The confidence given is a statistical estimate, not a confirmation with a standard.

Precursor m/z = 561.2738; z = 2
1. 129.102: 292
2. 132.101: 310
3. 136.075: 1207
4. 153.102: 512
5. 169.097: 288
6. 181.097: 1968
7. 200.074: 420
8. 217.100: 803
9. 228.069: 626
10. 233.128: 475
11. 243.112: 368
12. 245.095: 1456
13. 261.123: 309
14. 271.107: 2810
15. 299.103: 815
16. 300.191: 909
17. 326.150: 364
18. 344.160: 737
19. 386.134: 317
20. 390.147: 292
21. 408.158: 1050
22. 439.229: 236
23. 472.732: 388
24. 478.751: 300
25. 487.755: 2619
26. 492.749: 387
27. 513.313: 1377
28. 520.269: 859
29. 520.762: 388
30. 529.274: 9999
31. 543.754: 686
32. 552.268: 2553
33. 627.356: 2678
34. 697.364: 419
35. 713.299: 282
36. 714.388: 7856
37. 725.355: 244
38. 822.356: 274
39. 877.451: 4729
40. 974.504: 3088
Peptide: M[Oxidation]PYSNGRPAL
ID confidence: high
Modifications: oxidation on M1 | Error: -0.4 ppm | Cleavages seen: 7 of 9 | Protein: 6-phosphofructo-2-kinase/fructose-2,6-bisphosphatase 4 (PFKFB4, Q16877) | Protein positions: 17-26 | Neutral mass: 1120.533 Da | Order taken from the database: G6-R7, P8-A9
Peak labels: 132.10 (y1), 136.08 (Imm-Y), 169.10 (int(PA)), 181.10 (b2-CH4SO), 217.10 (a2), 233.13 (int(PY-CO)), 245.10 (b2), 261.12 (int(PY)), 300.19 (y3), 344.16 (b3-CH4SO), 390.15 (b3-H2O), 408.16 (b3), 439.23 (y8^2), 478.75 (y9-H2O^2), 487.76 (y9^2), 513.31 (y5), 529.27 (prec-CH4SO^2), 552.27 (prec-H2O^2), 627.36 (y6), 697.36 (y7-NH3), 714.39 (y7), 822.36 (b7), 877.45 (y8), 974.50 (y9)

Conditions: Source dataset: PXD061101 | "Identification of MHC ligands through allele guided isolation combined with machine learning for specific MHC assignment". organism=Homo sapiens. These peptides were analyzed without prior protease digestion. MS2 spectra: HCD, acquired on Q Exactive.